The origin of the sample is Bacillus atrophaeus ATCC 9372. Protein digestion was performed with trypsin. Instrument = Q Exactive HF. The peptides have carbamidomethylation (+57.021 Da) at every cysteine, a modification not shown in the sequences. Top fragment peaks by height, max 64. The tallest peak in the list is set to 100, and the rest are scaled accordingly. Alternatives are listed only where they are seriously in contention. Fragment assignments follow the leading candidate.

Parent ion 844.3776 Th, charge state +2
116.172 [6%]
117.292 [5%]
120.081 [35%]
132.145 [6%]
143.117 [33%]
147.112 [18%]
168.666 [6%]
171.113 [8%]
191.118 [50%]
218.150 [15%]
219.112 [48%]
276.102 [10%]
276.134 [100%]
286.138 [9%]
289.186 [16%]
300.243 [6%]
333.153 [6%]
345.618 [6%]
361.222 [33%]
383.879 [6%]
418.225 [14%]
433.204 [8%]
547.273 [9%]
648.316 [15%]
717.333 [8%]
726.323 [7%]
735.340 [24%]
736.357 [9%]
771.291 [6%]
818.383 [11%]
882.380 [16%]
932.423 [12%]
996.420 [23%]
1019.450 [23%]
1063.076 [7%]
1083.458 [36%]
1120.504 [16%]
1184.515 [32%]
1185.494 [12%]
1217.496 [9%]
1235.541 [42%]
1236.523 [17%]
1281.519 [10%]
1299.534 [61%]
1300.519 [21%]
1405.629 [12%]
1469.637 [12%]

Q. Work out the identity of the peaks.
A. {"147.112": "y1+", "218.150": "y2+", "289.186": "y3+", "418.225": "y4+", "547.273": "y5+", "648.316": "y6+", "735.340": "y7+", "882.380": "y8+", "996.420": "y9+", "1083.458": "y10+", "1184.515": "y11+", "1299.534": "y12+", "1469.637": "y14+", "219.112": "b2+", "276.134": "b3+", "717.333": "y7-H2O+", "818.383": "y8-CH4SO+", "932.423": "y9-CH4SO+", "1120.504": "y11-CH4SO+", "1235.541": "y12-CH4SO+", "1281.519": "y12-H2O+", "726.323": "y14-H2O++", "191.118": "a2+", "143.117": "int. GI-CO", "171.113": "int. GI", "286.138": "int. GID", "433.204": "int. FGID", "120.081": "imm(F)"}

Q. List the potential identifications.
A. AFGIDTSNM[+15.9949]STEEAAK, very high

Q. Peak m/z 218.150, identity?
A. At m/z 218.150: y2+, corresponding to the last 2 residues (AK), charge 1+.

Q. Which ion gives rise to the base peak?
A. Peak at m/z 276.134, assigned b3+: the first 3 residues (AFG), charge 1+.

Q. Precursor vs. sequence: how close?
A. The mass error is 0.0 ppm, as the calculated m/z is 844.3776.